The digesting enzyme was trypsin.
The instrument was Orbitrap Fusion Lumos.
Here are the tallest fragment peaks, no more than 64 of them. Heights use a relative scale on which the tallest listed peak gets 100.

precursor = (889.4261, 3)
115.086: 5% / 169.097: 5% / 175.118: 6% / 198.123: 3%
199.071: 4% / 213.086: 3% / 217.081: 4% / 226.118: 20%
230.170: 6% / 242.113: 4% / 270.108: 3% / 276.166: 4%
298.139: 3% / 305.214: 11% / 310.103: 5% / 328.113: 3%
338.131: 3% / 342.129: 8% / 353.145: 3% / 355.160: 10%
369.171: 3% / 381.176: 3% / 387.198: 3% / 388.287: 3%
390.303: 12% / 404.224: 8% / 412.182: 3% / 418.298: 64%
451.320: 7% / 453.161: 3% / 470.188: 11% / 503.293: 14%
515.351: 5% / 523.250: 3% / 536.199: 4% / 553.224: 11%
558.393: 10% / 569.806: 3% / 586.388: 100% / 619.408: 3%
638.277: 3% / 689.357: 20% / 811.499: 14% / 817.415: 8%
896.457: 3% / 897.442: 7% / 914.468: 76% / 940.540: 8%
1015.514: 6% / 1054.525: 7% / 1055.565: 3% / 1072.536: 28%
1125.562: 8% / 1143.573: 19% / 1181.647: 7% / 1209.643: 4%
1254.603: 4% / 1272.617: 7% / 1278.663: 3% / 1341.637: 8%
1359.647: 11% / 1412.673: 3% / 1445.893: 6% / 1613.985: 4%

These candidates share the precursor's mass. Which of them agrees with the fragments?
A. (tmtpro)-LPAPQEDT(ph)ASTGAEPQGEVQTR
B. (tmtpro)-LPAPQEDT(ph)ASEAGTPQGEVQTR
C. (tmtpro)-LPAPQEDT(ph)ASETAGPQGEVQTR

Pick B, (tmtpro)-LPAPQEDT(ph)ASEAGTPQGEVQTR.

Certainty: highly likely
Assignments: 169.097 internal PA; 175.118 y1+; 198.123 internal PQ-CO; 199.071 internal SE-H2O; 217.081 internal SE; 226.118 internal PQ; 276.166 y2+; 305.214 intact tag; 355.160 internal PQE; 387.198 y3-NH3+; 390.303 a1+; 404.224 y3+; 412.182 internal PQGE; 418.298 b1+; 470.188 internal PQED; 503.293 y4+; 515.351 b2+; 523.250 internal PAPQE; 558.393 a3+; 586.388 b3+; 638.277 internal PAPQED; 689.357 y6+; 811.499 b5+; 817.415 y7+; 896.457 y8-H2O+; 897.442 y8-NH3+; 914.468 y8+; 940.540 b6+; 1015.514 y9+; 1054.525 y10-H2O+; 1055.565 b7+; 1072.536 y10+; 1125.562 y11-H2O+; 1143.573 y11+; 1209.643 b9-H3PO4+; 1254.603 y12-H2O+; 1272.617 y12+; 1341.637 y13-H2O+; 1359.647 y13+; 1412.673 y14-H2O+